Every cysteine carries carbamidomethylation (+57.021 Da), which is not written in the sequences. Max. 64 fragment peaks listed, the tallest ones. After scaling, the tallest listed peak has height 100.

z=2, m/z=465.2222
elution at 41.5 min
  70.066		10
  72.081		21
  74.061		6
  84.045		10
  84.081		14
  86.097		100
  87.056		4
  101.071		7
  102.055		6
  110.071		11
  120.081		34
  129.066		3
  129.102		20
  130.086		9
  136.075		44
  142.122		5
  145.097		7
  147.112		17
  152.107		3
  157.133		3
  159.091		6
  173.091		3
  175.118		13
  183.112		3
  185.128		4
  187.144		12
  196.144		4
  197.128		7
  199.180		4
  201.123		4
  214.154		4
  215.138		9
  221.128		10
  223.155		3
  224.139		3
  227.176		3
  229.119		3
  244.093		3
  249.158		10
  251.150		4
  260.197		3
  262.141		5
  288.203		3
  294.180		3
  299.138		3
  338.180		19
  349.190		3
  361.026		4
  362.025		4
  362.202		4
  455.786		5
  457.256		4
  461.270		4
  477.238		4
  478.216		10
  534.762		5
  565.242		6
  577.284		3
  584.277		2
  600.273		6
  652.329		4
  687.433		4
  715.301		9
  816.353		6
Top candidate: LTDFDYR 99%
Modified residues: none
Theoretical neutral mass: 928.4290 Da
Precursor mass error: +0.9 ppm
Intensity explained: 47%
Bond coverage: 6 of 6
Order not shown by the fragments: none
Interpreted peaks:
  70.066		10 = unknown
  72.081		21 = unknown
  74.061		6 = immonium T
  84.045		10 = unknown
  84.081		14 = unknown
  86.097		100 = immonium L/I
  87.056		4 = unknown
  101.071		7 = unknown
  102.055		6 = unknown
  110.071		11 = unknown
  120.081		34 = immonium F
  129.066		3 = unknown
  129.102		20 = unknown
  130.086		9 = unknown
  136.075		44 = immonium Y
  142.122		5 = unknown
  145.097		7 = unknown
  147.112		17 = unknown
  152.107		3 = unknown
  157.133		3 = unknown
  159.091		6 = unknown
  173.091		3 = unknown
  175.118		13 = y1
  183.112		3 = unknown
  185.128		4 = unknown
  187.144		12 = a2
  196.144		4 = unknown
  197.128		7 = b2-H2O
  199.180		4 = unknown
  201.123		4 = unknown
  214.154		4 = unknown
  215.138		9 = b2
  221.128		10 = unknown
  223.155		3 = unknown
  224.139		3 = unknown
  227.176		3 = unknown
  229.119		3 = unknown
  244.093		3 = unknown
  249.158		10 = unknown
  251.150		4 = unknown
  260.197		3 = unknown
  262.141		5 = unknown
  288.203		3 = unknown
  294.180		3 = unknown
  299.138		3 = unknown
  338.180		19 = y2
  349.190		3 = unknown
  361.026		4 = unknown
  362.025		4 = unknown
  362.202		4 = unknown
  455.786		5 = unknown
  457.256		4 = unknown
  461.270		4 = unknown
  477.238		4 = b4
  478.216		10 = unknown
  534.762		5 = unknown
  565.242		6 = unknown
  577.284		3 = unknown
  584.277		2 = unknown
  600.273		6 = y4
  652.329		4 = unknown
  687.433		4 = unknown
  715.301		9 = y5
  816.353		6 = y6

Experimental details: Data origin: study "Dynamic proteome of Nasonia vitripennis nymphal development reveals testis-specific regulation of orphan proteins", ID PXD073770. This sample is of Nasonia vitripennis origin. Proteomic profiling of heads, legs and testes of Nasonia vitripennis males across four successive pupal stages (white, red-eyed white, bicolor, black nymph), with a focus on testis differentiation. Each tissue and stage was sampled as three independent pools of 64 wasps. Tissues crushed in liquid nitrogen, lysed in PBS with 0.1% SDS and protease inhibitors; 15 µg short-run SDS-PAGE, single band in-gel reduced, alkylated, trypsin-digested; label-free nanoLC-MS/MS on Q Exactive HF. Digestion: trypsin. Analysis was carried out on Q Exactive HF.